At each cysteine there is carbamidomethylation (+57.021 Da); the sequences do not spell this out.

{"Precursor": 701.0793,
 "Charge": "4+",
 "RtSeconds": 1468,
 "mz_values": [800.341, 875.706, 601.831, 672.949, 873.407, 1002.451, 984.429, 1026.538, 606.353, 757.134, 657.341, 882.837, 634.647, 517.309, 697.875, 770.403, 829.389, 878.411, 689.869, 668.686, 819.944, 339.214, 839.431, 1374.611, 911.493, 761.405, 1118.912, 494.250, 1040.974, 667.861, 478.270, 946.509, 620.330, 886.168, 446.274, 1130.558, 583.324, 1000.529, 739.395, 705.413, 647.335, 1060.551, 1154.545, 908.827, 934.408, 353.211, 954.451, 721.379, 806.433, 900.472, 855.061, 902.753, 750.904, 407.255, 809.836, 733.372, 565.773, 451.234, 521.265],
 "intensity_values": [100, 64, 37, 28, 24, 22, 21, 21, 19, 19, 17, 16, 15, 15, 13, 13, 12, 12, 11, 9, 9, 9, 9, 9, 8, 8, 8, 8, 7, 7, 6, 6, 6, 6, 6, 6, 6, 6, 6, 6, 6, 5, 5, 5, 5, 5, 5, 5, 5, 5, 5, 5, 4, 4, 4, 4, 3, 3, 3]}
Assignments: 657.341 [y5]; 873.407 [y7 +SE]; 1002.451 [y8 +E]; 1130.558 [y9 +K]; 565.773 [y9^2]; 1374.611 [y11 +DE]; 809.836 [y13^2 +ED]; 984.429 [y16^2 +TTF]; 1040.974 [y17^2 +L]; 829.389 [y21^3]; 878.411 [y22^3 +F]; 721.379 [b7]
Match: PAFYGGKLTTFEDDEKESEYGYVR
Confidence in the match: 0.90
Lower-ranked matches: -
PTMs: none | Elemental formula: C127H181N29O43 | Precursor mass error: +0.5 ppm | Bond coverage: 10 of 23 | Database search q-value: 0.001

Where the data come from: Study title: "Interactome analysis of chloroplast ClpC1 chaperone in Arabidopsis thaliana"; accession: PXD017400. Biological source: Arabidopsis thaliana. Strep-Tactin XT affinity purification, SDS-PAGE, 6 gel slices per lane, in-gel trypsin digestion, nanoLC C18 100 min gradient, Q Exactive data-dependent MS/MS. Experimental condition: material: rosette leaf, StrepTactin affinity eluate. Digestion of the proteins employed trypsin. Instrument: Q Exactive.